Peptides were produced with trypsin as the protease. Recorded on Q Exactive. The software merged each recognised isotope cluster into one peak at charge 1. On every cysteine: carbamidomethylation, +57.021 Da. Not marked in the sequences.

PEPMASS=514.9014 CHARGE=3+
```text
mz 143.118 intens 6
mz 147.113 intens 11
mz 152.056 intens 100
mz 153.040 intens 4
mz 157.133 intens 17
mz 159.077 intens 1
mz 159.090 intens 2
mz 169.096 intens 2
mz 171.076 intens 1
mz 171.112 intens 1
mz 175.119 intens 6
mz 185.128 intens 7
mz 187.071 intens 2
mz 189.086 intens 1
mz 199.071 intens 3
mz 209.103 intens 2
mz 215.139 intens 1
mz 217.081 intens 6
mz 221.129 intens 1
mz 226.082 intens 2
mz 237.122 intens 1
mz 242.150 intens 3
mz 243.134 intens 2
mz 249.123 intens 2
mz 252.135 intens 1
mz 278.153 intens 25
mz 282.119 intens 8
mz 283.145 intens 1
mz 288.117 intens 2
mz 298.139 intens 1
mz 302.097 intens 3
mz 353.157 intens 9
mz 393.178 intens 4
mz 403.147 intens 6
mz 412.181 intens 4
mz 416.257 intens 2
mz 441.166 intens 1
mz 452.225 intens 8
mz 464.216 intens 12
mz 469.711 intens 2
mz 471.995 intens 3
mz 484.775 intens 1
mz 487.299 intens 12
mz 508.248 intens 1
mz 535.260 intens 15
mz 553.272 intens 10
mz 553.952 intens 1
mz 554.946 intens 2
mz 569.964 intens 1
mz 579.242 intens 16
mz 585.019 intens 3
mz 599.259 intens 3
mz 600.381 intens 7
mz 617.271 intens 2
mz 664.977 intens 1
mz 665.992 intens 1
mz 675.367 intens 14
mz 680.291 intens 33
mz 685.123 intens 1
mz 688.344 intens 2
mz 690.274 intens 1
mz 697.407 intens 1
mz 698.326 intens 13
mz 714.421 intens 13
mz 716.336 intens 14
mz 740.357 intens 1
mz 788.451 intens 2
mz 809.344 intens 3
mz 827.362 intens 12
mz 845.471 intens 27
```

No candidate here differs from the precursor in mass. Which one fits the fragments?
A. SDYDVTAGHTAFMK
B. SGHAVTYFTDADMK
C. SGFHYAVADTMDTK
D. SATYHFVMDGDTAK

Candidate B. b and y ions matched to peaks: 3 for A, 12 for B, 2 for C and 2 for D.

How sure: confident
Labelled peaks: y6 (680.291) | y2 (278.153) | y5 (579.242) | b6-H2O (535.260) | b7 (716.336) | b7-H2O (698.326) | y7 (827.362) | y4 (464.216) | y1 (147.113) | b6 (553.272) | b4 (353.157) | b3 (282.119) | b5 (452.225) | TDAD internal (403.147) | y3 (393.178) | DAD internal (302.097) | y7-H2O (809.344) | TDA internal (288.117) | a7 (688.344)